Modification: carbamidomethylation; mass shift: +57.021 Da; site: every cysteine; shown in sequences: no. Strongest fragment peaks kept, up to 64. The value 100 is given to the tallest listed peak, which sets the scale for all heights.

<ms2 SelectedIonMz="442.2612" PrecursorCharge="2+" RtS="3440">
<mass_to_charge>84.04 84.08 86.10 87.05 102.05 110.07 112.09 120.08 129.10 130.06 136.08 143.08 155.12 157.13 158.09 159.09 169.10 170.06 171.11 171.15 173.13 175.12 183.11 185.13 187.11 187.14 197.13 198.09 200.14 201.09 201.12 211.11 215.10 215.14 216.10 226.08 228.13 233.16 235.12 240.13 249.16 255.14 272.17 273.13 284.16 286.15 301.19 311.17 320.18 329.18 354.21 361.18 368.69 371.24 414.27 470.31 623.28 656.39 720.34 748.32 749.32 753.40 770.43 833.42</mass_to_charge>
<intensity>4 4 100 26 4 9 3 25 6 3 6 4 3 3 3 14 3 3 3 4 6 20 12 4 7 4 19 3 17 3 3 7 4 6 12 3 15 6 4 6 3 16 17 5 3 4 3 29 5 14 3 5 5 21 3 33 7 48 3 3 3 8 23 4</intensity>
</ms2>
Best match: INWVVPR
Conf.: high
Next best: n/a
Mods: none; Chemical formula: C42H66N12O9; Calculated monoisotopic mass: 882.5076 Da; Precursor error: +0.3 ppm; Intensity explained: 61%; Source protein: Transmembrane protein (TGME49_229920, A0A125YS26); Location: 297-303; Residues the ladder does not order: none
Fragment matches: 86.10 imm(L/I); 87.05 imm(N); 112.09 imm(R-NH3); 158.09 y1-NH3; 159.09 imm(W); 175.12 y1; 197.13 internal VP; 200.14 a2; 211.11 b2-NH3; 228.13 b2; 255.14 y2-NH3; 272.17 y2; 286.15 internal WV; 320.18 y5-NH3^2; 354.21 y3-NH3; 371.24 y3; 470.31 y4; 656.39 y5; 753.40 y6-NH3; 770.43 y6

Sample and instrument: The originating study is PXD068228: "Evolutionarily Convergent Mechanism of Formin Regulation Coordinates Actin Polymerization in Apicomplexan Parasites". The sample was prepared from Toxoplasma gondii ME49. Recorded for this sample: strain: ME49; extract: in-gel tryptic digest. Protein cleavage by trypsin. Instrument of acquisition: Orbitrap Eclipse.